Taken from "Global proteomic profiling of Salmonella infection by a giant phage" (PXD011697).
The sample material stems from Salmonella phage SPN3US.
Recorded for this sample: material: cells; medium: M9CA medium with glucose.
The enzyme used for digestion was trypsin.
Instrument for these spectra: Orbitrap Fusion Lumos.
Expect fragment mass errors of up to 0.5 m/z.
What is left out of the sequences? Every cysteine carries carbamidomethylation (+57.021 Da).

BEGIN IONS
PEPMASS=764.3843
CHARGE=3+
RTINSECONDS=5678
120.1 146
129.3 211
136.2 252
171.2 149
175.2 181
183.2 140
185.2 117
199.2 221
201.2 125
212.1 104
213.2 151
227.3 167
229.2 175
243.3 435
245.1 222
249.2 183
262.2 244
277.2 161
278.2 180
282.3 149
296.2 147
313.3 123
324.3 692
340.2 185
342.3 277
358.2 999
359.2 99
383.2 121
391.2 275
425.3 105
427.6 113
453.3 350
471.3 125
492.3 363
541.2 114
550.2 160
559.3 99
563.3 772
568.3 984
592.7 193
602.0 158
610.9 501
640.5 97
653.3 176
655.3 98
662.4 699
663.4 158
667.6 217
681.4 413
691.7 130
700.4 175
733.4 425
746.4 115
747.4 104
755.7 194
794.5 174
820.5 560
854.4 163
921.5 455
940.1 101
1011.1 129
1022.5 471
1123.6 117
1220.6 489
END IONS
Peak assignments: 175.2 (y1) | 262.2 (y2) | 391.2 (y3) | 492.3 (y4) | 563.3 (y5) | 282.3 (y5(2+)) | 662.4 (y6) | 733.4 (y7) | 820.5 (y8) | 921.5 (y9) | 1022.5 (y10) | 1123.6 (y11) | 1220.6 (y12) | 610.9 (y12(2+)) | 324.3 (b3) | 453.3 (b4) | 568.3 (b5) | 681.4 (b6) | 794.5 (b7) | 245.1 (y2-NH3) | 602.0 (y12-H2O(2+)) | 550.2 (b5-H2O) | 183.2 (a2) | 296.2 (a3) | 425.3 (a4) | 136.2 (immonium Y)
Top hit: (pyro)-QVLEDILYNPTTTSAVATESR
Reliability: near certain, 99%
Modified residues: cyclisation to pyroglutamate on the N-terminus | Molecular formula: C99H159N25O37 | Monoisotopic mass: 2290.1329 Da | Mass error: -0.8 ppm | Cleavages seen: 17 of 20 | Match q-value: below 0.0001 | Source protein: Putative virion structural protein 23 (SPN3US_0245, G5DEY8) | Location: 216-236 | Species: Salmonella phage | Residues whose order the peaks leave open: Q1-L3, Y8-N9